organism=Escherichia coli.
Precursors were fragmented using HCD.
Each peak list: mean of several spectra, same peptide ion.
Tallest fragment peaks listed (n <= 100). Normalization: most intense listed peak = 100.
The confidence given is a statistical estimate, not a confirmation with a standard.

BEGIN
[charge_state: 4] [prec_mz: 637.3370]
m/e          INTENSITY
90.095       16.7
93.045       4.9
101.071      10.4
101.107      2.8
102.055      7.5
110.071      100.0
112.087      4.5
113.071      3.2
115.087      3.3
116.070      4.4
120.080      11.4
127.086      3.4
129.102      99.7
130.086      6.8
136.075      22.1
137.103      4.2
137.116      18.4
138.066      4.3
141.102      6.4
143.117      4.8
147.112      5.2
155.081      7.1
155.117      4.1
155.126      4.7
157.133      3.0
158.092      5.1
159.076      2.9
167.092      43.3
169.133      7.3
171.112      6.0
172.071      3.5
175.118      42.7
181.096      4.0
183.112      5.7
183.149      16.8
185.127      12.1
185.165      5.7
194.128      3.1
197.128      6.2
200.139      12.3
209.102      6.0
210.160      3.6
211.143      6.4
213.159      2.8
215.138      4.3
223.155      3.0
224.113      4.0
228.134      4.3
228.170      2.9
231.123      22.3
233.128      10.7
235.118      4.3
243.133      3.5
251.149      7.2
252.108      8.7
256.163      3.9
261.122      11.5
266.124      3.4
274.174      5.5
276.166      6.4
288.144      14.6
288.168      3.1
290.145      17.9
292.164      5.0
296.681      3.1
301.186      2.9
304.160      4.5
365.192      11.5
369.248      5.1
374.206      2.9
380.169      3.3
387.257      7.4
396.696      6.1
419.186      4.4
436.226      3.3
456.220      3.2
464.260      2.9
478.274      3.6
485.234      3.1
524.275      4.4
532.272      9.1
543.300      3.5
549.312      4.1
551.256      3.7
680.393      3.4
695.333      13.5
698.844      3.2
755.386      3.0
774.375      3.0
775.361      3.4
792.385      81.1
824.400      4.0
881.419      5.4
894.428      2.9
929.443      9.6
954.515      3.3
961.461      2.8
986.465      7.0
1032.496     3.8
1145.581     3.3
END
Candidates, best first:
#1 KVIGH(+57.02)LAHGNLEYKHPYLEDR (less likely, 35%)
#2 KVIGHLAHGNLEYK(+57.02)HPYLEDR (less likely, 20%)
#3 KVIGHLAHGNLEYKH(+57.02)PYLEDR (less likely, 15%)
#4 KVIGHLAH(+57.02)GNLEYKHPYLEDR (less likely, 10%)
#5 something unlisted (less likely, 20%)
Positional isomers that this scan does not fully resolve.
Protein: ATP synthase gamma chain (atpG, P0ABA6); Protein's organism: Escherichia coli
Interpreted peaks, assuming the first:
175.118	y1
290.145	y2
419.186	y3
532.272	y4
695.333	y5
792.385	y6
396.696	y6(2+)
929.443	y7
228.170	b2
296.681	b5(2+)
158.092	y1-17
774.375	y6-18
775.361	y6-17
456.220	y7-18(2+)
210.160	b2-18
211.143	b2-17
288.168	b5-17(2+)
101.107	a1
266.124	internal-AHG
365.192	internal-IGH(+57.02)
374.206	internal-PYL
380.169	internal-AHGN
436.226	internal-GH(+57.02)LA
464.260	internal-VIGH(+57.02)
478.274	internal-IGH(+57.02)L
102.055	Imm-E
110.071	Imm-H
112.087	Imm-R-17
136.075	Imm-Y